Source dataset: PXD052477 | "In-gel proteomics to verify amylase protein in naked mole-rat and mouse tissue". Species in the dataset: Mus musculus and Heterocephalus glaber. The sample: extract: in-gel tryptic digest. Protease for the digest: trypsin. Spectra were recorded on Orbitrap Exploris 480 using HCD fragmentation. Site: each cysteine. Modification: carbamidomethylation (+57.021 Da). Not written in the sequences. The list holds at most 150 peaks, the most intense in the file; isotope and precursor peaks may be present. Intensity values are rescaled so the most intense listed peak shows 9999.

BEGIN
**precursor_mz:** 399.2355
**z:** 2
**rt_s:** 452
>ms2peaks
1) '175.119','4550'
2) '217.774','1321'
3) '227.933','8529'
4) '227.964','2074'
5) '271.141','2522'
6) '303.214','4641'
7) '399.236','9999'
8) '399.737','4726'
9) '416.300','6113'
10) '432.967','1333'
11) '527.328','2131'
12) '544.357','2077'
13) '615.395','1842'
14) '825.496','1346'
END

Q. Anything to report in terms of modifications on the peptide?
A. Yes. Reportable: cyclisation to pyroglutamate on the N-terminus.

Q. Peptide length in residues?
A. Its length is 7 residues.

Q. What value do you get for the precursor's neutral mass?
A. It comes to 796.456 Da, via (m/z − 1.00728) × 2.

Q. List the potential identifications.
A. [-17.0265]-QAAQIKR
P(correct): 0.99

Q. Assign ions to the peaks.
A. 175.12 (y(1)), 271.14 (int. AAQ), 303.21 (y(2)), 399.24 (prec^2+), 399.74 (prec^2+ iso1), 416.30 (y(3)), 527.33 (y(4)-NH3), 544.36 (y(4)), 615.40 (y(5))

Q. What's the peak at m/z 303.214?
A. The ion at m/z 303.214 is y(2), corresponding to the last 2 residues (KR), charge 1+.

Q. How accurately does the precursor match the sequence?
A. Expected m/z 399.2350; deviation +1.1 ppm.